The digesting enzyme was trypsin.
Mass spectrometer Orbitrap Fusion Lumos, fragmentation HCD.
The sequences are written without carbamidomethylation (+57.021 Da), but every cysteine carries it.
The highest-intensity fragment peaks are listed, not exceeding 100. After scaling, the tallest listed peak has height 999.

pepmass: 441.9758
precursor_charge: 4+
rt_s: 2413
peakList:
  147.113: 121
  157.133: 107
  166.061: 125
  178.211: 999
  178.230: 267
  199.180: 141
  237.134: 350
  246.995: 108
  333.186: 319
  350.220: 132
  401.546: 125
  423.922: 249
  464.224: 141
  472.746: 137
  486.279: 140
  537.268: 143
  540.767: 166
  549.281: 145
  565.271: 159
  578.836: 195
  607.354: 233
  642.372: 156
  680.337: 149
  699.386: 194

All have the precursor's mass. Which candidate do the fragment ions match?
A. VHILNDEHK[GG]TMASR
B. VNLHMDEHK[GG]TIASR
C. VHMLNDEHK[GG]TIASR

Select A (VHILNDEHK[GG]TMASR). Matched b and y ions: 7 for A, 1 for B and 2 for C.

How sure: high, 99%
Ion assignments: {"237.134": "b2", "333.186": "y3", "350.220": "b3", "464.224": "y4", "472.746": "y7++", "537.268": "y8++", "565.271": "y5"}